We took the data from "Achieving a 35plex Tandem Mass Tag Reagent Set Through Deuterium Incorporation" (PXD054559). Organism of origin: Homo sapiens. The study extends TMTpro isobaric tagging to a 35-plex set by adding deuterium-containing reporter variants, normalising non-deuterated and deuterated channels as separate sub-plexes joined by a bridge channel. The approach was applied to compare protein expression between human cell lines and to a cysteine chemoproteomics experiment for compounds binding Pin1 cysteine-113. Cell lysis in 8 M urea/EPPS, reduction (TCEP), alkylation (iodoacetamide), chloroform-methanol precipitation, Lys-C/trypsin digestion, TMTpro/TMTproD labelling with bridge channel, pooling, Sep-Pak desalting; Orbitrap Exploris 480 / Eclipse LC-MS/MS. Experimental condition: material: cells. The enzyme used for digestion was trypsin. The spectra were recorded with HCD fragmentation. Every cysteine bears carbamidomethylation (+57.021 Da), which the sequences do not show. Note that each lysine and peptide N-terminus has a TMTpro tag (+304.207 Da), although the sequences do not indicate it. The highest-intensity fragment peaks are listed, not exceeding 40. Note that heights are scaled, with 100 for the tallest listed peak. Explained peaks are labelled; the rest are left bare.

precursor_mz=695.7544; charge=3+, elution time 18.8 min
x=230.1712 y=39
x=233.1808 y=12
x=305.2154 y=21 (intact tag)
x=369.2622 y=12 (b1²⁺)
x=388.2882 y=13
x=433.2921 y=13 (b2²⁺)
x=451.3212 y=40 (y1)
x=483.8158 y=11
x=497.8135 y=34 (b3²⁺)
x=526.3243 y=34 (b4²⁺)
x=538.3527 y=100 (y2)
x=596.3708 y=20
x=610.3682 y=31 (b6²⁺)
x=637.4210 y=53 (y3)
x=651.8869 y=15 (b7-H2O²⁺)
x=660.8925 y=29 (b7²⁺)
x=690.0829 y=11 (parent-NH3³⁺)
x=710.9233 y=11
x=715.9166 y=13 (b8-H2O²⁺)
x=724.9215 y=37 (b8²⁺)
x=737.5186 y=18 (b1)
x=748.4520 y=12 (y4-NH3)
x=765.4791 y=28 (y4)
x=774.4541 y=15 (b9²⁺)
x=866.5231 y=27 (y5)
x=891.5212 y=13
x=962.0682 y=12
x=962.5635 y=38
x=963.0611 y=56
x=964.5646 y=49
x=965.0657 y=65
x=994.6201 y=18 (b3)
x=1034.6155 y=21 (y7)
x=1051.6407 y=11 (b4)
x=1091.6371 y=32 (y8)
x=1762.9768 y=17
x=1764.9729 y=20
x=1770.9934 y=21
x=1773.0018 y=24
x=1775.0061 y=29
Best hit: KQEGPATQVSK, probability 99%
Chemical formula: C73[13C]21H160N18[15N]6O27; Calculated mass: 2084.2411 Da; Error: +0.1 ppm; Matched intensity: 58%; Cleavages seen: 9 of 10; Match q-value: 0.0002; Organism: Homo sapiens; Neutral mass: 2084.241 Da; Order not fixed by the main ion series: P5-A6